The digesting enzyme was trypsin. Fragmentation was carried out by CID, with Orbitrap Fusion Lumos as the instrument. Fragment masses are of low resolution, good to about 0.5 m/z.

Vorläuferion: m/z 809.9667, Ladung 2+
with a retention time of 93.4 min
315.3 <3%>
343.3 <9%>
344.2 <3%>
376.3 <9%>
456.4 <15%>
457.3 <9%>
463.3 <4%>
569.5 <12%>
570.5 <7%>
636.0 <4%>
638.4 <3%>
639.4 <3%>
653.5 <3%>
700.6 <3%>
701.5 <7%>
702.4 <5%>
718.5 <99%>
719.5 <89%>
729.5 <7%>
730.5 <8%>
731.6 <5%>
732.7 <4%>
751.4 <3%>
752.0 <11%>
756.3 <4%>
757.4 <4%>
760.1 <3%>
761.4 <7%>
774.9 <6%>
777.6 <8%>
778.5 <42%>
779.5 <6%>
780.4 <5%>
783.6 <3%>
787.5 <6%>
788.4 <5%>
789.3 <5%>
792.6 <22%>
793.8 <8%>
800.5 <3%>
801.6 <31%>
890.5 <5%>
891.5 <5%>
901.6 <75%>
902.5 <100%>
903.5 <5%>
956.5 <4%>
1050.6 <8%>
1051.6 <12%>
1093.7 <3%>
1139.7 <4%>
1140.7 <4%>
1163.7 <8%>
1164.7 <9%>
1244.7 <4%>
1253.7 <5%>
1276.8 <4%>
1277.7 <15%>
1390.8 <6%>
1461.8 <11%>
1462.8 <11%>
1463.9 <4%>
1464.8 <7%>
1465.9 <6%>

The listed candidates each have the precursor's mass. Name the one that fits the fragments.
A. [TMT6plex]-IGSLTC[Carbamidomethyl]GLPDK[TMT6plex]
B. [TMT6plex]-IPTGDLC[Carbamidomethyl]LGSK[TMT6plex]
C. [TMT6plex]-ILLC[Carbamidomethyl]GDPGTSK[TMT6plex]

Pick C, [TMT6plex]-ILLC[Carbamidomethyl]GDPGTSK[TMT6plex].

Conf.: 99%
Peaks accounted for: 376.3 y1; 463.3 y2; 718.5 y5; 890.5 y7; 1050.6 y8; 1163.7 y9; 1276.8 y10; 343.3 b1; 456.4 b2; 569.5 b3; 729.5 b4; 901.6 b6; 315.3 a1